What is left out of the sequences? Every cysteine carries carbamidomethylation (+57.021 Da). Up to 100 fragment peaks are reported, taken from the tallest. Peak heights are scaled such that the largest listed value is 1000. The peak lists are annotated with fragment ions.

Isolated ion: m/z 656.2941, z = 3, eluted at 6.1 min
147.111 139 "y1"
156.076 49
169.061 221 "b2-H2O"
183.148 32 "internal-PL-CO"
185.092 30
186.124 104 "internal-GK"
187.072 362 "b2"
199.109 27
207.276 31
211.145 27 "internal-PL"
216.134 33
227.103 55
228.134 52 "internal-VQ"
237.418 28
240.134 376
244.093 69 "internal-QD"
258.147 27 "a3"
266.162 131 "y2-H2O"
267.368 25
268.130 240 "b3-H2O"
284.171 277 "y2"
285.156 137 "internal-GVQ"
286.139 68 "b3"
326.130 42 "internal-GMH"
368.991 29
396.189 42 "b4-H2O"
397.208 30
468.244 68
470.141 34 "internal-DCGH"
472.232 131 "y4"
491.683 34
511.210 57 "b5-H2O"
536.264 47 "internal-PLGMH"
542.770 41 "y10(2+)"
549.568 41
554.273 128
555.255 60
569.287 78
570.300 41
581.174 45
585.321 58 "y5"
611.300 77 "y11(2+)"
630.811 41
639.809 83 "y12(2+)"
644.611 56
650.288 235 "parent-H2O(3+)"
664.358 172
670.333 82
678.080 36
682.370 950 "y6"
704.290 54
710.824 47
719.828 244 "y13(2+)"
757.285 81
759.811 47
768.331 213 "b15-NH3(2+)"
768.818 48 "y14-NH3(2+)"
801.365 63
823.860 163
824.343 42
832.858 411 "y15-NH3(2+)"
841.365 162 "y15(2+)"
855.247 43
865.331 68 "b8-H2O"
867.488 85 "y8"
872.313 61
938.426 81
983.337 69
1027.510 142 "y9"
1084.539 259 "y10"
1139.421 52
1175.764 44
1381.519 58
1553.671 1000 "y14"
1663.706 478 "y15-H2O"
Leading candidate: EGVQDCGHGCGKPLGMHK (0.99)
Modified residues: only the fixed ones
Formula: C79H127N27O26S3
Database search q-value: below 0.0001
Species: Sordaria macrospora
Residues whose order the peaks leave open: E1-G2, G11-K12, G15-M16

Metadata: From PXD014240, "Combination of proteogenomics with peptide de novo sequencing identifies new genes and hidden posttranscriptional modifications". Species sampled: Sordaria macrospora. The sample: strain: R19027 (wild type); genotype: wild type; genome: PRJNA391581; material: mycelium; time: 7 days; medium: BMM liquid medium; method: trypsin digestion, pH 8. Proteolysis: trypsin.